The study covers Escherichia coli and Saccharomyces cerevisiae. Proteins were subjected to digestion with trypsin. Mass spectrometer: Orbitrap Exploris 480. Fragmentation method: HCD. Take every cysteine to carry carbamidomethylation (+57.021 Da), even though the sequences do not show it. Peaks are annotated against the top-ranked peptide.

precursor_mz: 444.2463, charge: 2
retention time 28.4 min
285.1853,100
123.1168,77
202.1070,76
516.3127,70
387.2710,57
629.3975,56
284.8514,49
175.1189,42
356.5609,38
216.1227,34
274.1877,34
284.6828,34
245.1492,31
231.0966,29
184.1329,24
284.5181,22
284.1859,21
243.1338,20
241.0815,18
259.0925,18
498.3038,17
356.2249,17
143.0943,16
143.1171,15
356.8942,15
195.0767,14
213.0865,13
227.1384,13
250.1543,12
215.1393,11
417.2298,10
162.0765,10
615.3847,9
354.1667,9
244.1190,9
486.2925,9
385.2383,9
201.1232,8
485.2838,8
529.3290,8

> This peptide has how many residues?
Residue count: 7.

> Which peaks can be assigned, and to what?
y1 +R 175.12, y2 +V 274.19, y3 +L 387.27, y4 +E 516.31, y5 +L 629.40, b2 +EE 259.09, y4-H2O 498.30, b2-H2O 241.08, b3-H2O 354.17, a2 231.10

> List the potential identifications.
1. EELELVR	confident, 99%

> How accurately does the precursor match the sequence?
A theoretical m/z of 444.2453 puts the error at +2.3 ppm.

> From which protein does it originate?
DNA gyrase subunit A (gyrA, P0AES4, Escherichia coli), residues 504 to 510.